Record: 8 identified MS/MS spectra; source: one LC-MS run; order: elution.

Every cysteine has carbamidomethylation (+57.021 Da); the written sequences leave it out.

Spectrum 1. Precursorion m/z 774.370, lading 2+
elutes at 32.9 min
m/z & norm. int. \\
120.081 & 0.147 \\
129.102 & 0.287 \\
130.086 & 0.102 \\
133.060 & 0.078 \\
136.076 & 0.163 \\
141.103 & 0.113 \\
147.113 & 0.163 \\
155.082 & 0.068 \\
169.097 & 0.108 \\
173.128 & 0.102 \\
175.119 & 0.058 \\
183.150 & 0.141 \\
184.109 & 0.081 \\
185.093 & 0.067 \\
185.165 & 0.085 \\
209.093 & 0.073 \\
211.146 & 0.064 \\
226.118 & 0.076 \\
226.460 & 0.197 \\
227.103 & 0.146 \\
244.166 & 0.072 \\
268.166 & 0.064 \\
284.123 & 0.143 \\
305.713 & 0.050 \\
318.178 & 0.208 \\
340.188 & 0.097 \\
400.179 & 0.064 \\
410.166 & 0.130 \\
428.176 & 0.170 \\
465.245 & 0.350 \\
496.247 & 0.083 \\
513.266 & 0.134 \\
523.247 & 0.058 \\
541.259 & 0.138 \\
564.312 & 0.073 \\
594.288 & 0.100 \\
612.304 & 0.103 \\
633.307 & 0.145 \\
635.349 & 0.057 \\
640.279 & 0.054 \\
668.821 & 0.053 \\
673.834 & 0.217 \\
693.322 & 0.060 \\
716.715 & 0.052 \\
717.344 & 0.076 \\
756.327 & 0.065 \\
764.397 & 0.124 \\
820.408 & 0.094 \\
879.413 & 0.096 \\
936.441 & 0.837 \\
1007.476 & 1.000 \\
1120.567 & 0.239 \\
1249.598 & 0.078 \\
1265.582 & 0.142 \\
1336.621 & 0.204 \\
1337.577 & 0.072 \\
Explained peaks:
ion	m/z
y1 +K	147.113
y4 +GGG	318.178
y5 +F	465.245
y6 +V	564.312
y7 +A	635.349
y8 +E	764.397
y9 +D	879.413
y10 +G	936.441
y11 +A	1007.476
y12 +L	1120.567
y13 +E	1249.598
y14(2+) +P	673.834
b5	428.176
b6 +L	541.259
b7 +A	612.304
y1-18	129.102
y1-17	130.086
b5-18	410.166
b6-18	523.247
b7-18	594.288
a5	400.179
a6	513.266
int(GP)	155.082
int(PE-18)	209.093
int(PE)	227.103
int(GPE)	284.123
int(PEL)	340.188
immonium F	120.081
ID: SGGPELAGDEAVFGGGK
Estimated probability: 0.99
Calculated mass: 1546.7264 Da

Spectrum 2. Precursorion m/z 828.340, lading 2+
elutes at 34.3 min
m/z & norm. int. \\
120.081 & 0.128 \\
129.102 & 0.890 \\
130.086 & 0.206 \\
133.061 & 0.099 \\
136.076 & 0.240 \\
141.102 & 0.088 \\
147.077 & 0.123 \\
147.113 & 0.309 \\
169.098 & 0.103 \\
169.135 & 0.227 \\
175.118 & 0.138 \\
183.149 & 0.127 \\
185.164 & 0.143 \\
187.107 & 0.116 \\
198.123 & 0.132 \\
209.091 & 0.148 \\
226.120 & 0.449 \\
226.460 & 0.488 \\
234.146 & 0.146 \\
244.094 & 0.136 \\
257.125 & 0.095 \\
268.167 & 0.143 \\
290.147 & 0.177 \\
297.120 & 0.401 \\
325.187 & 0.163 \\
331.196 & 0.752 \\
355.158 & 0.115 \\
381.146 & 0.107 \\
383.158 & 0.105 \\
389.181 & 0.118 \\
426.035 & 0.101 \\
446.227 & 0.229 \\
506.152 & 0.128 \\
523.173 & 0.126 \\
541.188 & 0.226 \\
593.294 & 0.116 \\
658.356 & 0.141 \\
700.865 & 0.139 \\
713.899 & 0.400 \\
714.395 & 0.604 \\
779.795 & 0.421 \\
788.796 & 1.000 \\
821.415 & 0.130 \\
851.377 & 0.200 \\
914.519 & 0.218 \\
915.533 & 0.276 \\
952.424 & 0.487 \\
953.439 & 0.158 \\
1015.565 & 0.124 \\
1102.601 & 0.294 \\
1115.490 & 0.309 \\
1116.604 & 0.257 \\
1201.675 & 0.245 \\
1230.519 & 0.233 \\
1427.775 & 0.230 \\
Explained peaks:
ion	m/z
y1 +K	147.113
y2 +S	234.146
y3 +P	331.196
y4 +D	446.227
y5 +F	593.294
y7 +EE	851.377
y8 +T	952.424
y9 +Y	1115.490
y10 +D	1230.519
b3 +(-17.03)-QAN	297.120
b5 +ED	541.188
y1-18	129.102
y1-17	130.086
b5-18	523.173
immonium F	120.081
immonium Y	136.076
ID: (-17.03)-QANEDYTEEFDPSK
Estimated probability: 0.99
Calculated mass: 1654.6635 Da
Likely also present: AANPDAPVVYTGPLDR [z=2] - y1 175.118, b3 257.125, y2 290.147, y6 658.356, y7 821.415, y10 1116.604

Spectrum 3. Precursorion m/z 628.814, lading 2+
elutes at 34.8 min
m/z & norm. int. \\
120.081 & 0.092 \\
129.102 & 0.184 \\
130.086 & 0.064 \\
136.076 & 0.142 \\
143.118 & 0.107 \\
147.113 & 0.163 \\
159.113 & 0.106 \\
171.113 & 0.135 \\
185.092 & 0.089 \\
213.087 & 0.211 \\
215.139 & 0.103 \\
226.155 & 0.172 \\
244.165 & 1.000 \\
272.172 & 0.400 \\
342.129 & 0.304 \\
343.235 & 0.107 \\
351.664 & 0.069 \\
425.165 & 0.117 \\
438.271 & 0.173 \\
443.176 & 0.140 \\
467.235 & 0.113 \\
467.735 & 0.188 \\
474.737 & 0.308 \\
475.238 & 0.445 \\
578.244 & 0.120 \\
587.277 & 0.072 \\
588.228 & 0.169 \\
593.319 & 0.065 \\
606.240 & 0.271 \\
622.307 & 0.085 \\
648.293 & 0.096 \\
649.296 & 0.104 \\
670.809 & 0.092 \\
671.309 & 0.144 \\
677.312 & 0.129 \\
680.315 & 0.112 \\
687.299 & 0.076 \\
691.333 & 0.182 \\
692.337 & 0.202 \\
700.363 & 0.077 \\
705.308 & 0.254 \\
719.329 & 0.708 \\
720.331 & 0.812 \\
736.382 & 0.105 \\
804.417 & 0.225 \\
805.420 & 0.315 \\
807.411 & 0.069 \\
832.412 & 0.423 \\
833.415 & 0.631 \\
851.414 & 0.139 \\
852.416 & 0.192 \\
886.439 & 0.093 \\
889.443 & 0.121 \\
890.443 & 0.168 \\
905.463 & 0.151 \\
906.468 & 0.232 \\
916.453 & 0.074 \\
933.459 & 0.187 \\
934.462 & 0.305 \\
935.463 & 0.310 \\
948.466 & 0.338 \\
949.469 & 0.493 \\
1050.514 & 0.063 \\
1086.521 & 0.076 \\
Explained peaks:
ion	m/z
y2 +PR	272.172
y5 +EAD	587.277
y6 +L	700.363
y7 +W	886.439
y9 +AE	1086.521
b2 +AV	171.113
a2	143.118
ID: AVAEWLEADPR
Estimated probability: 0.90
Calculated mass: 1255.6197 Da

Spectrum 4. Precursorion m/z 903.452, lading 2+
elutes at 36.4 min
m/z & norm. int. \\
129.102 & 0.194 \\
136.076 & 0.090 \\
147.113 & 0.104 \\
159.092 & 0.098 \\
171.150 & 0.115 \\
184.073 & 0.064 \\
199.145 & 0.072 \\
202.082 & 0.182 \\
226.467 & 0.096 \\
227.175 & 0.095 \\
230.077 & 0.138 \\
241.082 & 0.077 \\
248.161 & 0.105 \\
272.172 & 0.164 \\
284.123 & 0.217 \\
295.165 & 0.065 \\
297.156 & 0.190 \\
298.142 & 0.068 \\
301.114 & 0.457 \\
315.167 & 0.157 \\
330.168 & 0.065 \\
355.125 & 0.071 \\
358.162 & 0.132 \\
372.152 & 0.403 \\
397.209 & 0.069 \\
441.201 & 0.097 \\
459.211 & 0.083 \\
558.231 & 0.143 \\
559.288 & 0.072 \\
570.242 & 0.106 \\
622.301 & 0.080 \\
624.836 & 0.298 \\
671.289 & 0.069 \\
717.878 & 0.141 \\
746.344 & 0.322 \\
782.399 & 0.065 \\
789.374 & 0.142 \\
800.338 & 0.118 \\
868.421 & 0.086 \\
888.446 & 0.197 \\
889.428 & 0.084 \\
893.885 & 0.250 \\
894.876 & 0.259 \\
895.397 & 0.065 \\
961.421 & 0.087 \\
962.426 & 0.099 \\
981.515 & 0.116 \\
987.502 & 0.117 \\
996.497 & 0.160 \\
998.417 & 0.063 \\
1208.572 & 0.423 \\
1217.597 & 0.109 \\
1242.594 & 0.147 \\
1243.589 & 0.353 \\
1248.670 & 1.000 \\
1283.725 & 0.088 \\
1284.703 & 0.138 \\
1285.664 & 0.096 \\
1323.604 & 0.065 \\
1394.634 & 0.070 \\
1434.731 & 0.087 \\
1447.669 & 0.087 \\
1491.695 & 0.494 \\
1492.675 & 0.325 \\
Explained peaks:
ion	m/z
y1 +K	147.113
y9	981.515
y12 +PGL	1248.670
y12(2+)	624.836
y13(2+) +W	717.878
b2 +DN	230.077
b3 +A	301.114
b4 +A	372.152
b5 +W	558.231
y1-18	129.102
b4-17	355.125
a2	202.082
immonium W	159.092
ID: DNAAWPGLAQAEQLHGK
Estimated probability: 0.90
Calculated mass: 1804.8856 Da

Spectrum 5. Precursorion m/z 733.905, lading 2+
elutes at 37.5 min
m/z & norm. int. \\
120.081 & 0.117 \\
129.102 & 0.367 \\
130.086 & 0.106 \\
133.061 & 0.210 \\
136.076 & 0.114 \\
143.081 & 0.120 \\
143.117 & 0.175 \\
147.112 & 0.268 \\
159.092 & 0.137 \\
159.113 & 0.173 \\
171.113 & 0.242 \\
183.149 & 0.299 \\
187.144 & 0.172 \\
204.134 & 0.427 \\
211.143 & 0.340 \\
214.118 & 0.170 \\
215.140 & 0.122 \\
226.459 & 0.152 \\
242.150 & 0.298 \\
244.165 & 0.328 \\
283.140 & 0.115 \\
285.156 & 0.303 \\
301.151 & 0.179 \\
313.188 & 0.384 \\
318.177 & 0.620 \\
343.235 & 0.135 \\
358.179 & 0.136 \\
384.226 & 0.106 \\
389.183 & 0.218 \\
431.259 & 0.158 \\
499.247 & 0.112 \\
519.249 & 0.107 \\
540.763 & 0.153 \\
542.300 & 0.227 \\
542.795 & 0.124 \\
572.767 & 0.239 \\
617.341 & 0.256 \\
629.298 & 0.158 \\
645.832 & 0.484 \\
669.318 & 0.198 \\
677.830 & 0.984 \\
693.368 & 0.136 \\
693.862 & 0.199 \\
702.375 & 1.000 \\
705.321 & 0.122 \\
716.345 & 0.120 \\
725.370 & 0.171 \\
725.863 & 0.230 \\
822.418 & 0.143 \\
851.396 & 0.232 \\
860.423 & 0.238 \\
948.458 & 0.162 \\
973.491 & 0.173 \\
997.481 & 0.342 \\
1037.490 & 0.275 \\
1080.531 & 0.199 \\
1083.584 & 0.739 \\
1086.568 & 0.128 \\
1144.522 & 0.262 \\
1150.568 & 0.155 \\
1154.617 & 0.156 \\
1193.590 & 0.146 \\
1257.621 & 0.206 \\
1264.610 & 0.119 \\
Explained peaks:
ion	m/z
y1 +K	147.112
y2 +P	244.165
y3 +V	343.235
y10	1083.584
y10(2+)	542.300
y11 +A	1154.617
b2 +AV	171.113
b3 +A	242.150
b4 +A	313.188
b5 +A	384.226
y1-18	129.102
y1-17	130.086
a2	143.117
int(AAA)	214.118
immonium W	159.092
ID: AVAAAPEAVGWTVPK
Estimated probability: 0.99
Calculated mass: 1465.7929 Da

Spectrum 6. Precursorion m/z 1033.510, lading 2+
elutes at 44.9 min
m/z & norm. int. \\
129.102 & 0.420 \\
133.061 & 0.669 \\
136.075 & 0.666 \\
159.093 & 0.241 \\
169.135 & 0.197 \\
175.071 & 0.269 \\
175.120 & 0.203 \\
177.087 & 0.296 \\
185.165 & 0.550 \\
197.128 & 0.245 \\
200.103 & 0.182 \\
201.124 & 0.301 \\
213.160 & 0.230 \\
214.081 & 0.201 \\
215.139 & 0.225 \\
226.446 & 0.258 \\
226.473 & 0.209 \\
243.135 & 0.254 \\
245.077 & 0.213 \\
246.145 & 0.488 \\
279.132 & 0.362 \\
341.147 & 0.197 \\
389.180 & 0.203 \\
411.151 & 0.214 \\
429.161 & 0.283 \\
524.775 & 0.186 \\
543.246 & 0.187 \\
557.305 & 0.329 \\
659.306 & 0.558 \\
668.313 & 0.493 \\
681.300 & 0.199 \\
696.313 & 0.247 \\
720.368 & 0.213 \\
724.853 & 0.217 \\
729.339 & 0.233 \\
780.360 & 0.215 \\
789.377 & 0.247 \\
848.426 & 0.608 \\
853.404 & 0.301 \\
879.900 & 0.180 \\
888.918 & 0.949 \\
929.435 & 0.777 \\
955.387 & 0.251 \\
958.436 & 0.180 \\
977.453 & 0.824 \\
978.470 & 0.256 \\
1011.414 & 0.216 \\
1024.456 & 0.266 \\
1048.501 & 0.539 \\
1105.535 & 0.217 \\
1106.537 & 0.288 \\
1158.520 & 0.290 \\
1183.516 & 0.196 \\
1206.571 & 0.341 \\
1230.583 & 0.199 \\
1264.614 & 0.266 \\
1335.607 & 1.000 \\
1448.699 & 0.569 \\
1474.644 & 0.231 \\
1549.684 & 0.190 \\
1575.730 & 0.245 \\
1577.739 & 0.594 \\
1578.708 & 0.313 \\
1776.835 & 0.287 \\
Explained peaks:
ion	m/z
y2 +SA	177.087
b5	557.305
b6 +Y	720.368
b8 +GA	848.426
b10 +EA	1048.501
b11 +G	1105.535
b12 +T	1206.571
b13 +E	1335.607
b13(2+)	668.313
b14 +I	1448.699
b14(2+)	724.853
b15 +E	1577.739
b15(2+)	789.377
b16(2+) +Q	853.404
b17 +A	1776.835
b17(2+)	888.918
b13-18(2+)	659.306
b15-18(2+)	780.360
int(QA)	200.103
int(LS)	201.124
int(EI-28)	215.139
int(EI)	243.135
immonium Y	136.075
b11+i	1106.537
ID: RLSEAYGAEAGTEIEQALSA
Estimated probability: 0.99
Calculated mass: 2064.9964 Da

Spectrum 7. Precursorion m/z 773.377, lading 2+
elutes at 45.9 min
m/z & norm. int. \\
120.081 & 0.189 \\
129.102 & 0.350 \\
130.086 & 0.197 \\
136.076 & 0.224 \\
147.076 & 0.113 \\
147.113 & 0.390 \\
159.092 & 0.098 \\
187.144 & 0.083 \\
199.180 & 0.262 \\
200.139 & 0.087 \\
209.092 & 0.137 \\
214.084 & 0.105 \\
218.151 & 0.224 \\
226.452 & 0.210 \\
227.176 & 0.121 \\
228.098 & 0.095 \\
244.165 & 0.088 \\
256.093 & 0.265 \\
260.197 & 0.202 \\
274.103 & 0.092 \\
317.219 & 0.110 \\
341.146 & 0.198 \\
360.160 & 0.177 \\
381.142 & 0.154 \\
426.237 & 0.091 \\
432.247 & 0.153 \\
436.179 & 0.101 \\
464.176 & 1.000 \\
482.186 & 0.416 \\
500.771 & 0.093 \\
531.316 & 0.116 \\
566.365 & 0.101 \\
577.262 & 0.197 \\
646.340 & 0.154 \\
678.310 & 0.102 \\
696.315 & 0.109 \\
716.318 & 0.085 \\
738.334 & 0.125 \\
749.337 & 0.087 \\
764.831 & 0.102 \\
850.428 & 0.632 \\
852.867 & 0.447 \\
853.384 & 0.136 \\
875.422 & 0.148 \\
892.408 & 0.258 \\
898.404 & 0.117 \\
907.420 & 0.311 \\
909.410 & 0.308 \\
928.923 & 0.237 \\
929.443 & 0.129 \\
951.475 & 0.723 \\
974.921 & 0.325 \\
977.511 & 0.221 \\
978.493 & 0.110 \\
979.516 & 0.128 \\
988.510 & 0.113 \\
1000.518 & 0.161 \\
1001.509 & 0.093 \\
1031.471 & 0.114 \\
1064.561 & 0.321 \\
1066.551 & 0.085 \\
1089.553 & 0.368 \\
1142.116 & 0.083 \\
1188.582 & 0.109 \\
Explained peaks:
ion	m/z
y1 +K	147.113
y2 +A	218.151
y3 +V	317.219
y4 +D	432.247
y5 +V	531.316
y6 +D	646.340
y8 +GF	850.428
y9 +T	951.475
y10 +L	1064.561
b2 +(-17.03)-QP	209.092
b4 +DG	381.142
b5 +T	482.186
b7 +LT	696.315
y1-18	129.102
y1-17	130.086
y2-18	200.139
b5-18	464.176
b6-18	577.262
b7-18	678.310
int(DGT-18)	256.093
int(DGT)	274.103
immonium F	120.081
ID: (-17.03)-QPDGTLTGFDVDVAK
Estimated probability: 0.99
Calculated mass: 1544.7359 Da

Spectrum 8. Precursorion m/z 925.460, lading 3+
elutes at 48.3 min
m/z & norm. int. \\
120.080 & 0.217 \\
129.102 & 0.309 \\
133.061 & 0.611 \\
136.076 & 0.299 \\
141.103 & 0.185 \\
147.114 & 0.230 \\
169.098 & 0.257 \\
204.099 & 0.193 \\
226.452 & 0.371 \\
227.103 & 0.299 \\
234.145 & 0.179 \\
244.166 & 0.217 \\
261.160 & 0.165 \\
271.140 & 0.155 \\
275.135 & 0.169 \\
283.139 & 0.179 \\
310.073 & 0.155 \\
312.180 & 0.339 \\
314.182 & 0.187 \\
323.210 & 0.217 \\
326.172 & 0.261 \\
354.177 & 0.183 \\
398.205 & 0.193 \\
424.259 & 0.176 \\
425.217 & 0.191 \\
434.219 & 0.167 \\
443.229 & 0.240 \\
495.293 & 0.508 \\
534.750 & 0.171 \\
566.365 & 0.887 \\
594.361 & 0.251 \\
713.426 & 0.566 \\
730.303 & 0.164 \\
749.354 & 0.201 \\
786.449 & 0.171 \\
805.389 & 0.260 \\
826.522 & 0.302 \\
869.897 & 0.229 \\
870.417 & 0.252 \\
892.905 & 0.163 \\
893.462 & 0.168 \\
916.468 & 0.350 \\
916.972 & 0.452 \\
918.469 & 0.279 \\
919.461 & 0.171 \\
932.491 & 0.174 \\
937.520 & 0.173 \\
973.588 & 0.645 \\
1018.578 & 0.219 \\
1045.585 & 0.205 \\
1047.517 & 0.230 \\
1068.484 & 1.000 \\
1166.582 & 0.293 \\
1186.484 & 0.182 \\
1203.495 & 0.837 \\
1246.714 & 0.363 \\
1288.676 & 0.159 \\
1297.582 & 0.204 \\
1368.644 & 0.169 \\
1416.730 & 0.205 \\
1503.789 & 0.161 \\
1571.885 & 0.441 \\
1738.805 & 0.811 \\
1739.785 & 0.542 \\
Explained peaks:
ion	m/z
y2 +HR	312.180
y6	730.303
y10	1068.484
y10(2+)	534.750
y12 +TQ	1297.582
y13 +A	1368.644
y16 +PSW	1738.805
y16(2+)	869.897
y23(2+)	1166.582
b4	271.140
b6 +AT	443.229
b12	937.520
b6-18	425.217
b13-18	1018.578
precursor-18(3+)	919.461
int(ATQP)	398.205
int(PAAAL)	424.259
int(PAAALA)	495.293
ID: AAAGATPAAALAVPSWATQPVAAMGDDHR
Estimated probability: 0.90
Calculated mass: 2773.3606 Da

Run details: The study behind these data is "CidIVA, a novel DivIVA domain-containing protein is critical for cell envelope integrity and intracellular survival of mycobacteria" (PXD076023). Experimental condition: organism: Mycobacterium smegmatis; material: cell lysate immunoprecipitate; treatment: anti-FLAG pull-down; time: 12 h growth. The protease used was trypsin. Fragmentation: HCD; instrument: orbitrap.